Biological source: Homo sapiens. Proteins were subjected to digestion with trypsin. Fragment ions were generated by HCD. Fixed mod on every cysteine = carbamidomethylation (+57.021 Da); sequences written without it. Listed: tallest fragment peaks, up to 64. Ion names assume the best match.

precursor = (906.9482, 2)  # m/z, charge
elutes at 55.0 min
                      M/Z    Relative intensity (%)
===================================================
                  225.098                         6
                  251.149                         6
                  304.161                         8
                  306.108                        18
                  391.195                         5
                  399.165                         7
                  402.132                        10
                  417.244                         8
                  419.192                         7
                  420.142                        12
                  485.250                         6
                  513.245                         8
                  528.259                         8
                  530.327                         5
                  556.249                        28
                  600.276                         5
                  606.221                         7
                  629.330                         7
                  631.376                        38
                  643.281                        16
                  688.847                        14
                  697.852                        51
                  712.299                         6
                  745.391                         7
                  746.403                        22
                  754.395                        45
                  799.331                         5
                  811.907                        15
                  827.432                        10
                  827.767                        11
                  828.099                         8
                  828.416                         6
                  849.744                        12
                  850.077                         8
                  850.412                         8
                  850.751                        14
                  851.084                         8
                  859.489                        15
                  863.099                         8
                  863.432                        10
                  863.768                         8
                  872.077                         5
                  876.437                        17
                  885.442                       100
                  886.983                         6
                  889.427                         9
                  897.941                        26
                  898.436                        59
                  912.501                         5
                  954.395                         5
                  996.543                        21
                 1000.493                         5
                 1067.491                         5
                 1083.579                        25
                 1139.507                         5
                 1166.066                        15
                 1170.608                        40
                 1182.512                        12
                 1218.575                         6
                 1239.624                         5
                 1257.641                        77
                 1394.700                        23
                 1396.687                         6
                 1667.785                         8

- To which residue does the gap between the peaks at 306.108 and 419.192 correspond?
  A residue mass of 113.084, that of leucine or isoleucine (L/I), matches the observed gap of 113.084.

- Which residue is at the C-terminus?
  R (arginine).

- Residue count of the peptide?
  The peptide has 15 residues.

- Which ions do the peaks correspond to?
  y2 +ER (304.16), y3 +L (417.24), y4 +L (530.33), y5 +T (631.38), y6 +D (746.40), y7 +I (859.49), y8 +H (996.54), y9 +S (1083.58), y10 +S (1170.61), y11 +S (1257.64), y11^2+ (629.33), y12 +H (1394.70), y12^2+ (697.85), y13^2+ +L (754.40), y14^2+ +D (811.91), b2 +(+43.01)-FD (306.11), b3 +L (419.19), b4 +H (556.25), b5 +S (643.28), b8 +SSH (954.40), b9 +I (1067.49), b10 +D (1182.51), y11-18 (1239.62), y12-18^2+ (688.85), y13-18^2+ (745.39), b6-18 (712.30), b7-18 (799.33), a3 (391.20), a4 (528.26), parent-18^2+ (897.94), parent-17^2+ (898.44), internal-HS (225.10), internal-LH (251.15)

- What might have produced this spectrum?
  (+43.01)-FDLHSSSHIDTLLER
Conf.: 99%

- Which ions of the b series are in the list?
  b2, b3, b4, b5, b8, b9 and b10.

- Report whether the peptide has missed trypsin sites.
  No missed cleavages.

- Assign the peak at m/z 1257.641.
  At m/z 1257.641 the ion is y11, which denotes the last 11 residues (SSSHIDTLLER), charge 1+.